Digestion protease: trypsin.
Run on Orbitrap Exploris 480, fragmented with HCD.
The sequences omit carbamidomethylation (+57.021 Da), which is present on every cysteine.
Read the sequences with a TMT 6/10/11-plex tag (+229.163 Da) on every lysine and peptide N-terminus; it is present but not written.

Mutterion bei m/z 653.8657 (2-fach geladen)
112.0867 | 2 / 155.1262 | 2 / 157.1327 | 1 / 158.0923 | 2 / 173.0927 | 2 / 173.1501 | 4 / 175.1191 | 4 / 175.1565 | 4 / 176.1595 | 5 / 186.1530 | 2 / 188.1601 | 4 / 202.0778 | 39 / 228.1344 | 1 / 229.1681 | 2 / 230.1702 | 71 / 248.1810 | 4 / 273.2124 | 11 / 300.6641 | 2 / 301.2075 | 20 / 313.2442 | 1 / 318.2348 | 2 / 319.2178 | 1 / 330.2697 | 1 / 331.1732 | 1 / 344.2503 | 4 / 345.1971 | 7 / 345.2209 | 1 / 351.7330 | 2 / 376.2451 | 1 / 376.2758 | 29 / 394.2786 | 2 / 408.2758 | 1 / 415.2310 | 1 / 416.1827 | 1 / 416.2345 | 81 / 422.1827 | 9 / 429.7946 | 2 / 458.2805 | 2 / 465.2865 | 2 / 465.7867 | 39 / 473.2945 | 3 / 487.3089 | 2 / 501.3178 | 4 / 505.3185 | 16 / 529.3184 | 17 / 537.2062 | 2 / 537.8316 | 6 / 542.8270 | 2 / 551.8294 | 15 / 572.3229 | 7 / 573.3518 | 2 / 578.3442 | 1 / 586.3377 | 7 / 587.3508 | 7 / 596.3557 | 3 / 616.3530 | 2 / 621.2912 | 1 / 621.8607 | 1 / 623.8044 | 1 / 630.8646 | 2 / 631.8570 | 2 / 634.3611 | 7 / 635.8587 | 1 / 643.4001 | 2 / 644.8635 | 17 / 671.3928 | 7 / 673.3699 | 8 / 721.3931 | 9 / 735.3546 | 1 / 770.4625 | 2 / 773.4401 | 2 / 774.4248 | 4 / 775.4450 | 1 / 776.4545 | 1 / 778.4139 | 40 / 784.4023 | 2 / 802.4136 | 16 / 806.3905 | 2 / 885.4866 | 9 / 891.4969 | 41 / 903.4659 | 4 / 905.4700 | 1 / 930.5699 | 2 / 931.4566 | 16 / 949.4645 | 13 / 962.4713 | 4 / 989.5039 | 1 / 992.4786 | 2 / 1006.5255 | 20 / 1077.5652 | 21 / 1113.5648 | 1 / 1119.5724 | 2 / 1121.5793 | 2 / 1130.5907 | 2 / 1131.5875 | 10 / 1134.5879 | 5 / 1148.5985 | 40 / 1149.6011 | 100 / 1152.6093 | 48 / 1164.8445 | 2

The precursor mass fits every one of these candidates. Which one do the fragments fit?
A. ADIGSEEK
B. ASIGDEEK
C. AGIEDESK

A

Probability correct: 0.99
Assigned peaks: whole tag at 230.17 | a1 at 273.21 | b1 at 301.21 | y1 at 376.28 | b2 at 416.23 | y2-H2O at 487.31 | y2 at 505.32 | b3 at 529.32 | b4 at 586.34 | y3-H2O at 616.35 | y3 at 634.36 | parent-H2O²⁺ at 644.86 | b5 at 673.37 | y4 at 721.39 | a6 at 774.42 | y5 at 778.41 | b6-H2O at 784.40 | b6 at 802.41 | y6 at 891.50 | a7 at 903.47 | b7 at 931.46 | y7-NH3 at 989.50 | y7 at 1006.53